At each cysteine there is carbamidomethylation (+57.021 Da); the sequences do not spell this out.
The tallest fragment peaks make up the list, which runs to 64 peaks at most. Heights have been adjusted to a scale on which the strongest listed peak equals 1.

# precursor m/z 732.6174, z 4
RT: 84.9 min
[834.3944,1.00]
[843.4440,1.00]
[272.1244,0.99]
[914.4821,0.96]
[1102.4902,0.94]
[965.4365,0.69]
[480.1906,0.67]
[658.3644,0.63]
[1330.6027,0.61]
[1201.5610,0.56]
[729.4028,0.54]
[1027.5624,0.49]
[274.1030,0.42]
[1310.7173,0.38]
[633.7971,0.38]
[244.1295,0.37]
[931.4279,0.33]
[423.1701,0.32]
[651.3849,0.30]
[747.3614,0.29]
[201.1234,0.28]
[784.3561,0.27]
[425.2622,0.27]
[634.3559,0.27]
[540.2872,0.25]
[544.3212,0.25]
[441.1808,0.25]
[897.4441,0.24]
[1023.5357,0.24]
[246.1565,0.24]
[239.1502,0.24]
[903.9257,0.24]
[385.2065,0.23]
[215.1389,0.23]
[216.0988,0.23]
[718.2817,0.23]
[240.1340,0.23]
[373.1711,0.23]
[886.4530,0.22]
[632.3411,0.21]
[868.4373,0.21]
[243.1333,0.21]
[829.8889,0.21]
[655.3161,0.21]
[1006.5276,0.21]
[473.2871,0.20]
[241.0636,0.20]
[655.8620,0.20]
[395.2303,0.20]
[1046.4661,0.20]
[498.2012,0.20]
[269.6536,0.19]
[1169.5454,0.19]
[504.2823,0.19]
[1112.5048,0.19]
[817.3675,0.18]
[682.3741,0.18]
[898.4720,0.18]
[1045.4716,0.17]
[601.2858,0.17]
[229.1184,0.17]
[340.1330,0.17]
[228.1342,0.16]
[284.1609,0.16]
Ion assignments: y3 425.2622, y4 540.2872, y5 655.3161, y6 784.3561, y7 931.4279, y8 1045.4716, y9 1102.4902, y10 1201.5610, y10^2 601.2858, y11 1330.6027, y14^2 829.8889, b5^2 269.6536, b6 651.3849, b10 1023.5357, b2-H2O 239.1502, b2-NH3 240.1340, b6-NH3 634.3559, b10-NH3 1006.5276, internal VSG 244.1295, internal SGE 274.1030, internal VSGE 373.1711, internal PSPI 395.2303, y8 M+1 1046.4661
Rank 1: QKPSPIVSGEVFTNIEVGNFEDDLHR
P(correct): 99%
PTMs: none; Molecular formula: C129H199N35O43; Calculated monoisotopic mass: 2926.4461 Da; Explained intensity: 33%; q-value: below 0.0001; Protein match: 3-hydroxyacyl-CoA dehydrogenase (MXAN_5136, Q1D233); Protein positions: 67-92; Species: Myxococcus xanthus; Observed mass: 2926.440 Da; Order not fixed by the main ion series: Q1-P5, V7-E10, V11-F12, T13-I15, L24-R26

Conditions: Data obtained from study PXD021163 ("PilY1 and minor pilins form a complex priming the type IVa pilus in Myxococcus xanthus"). Material from Myxococcus xanthus DK 1622 was analysed. Experimental condition: strain: DK1622 derivative. Peptides were produced with trypsin as the protease. Instrument of acquisition: Q Exactive.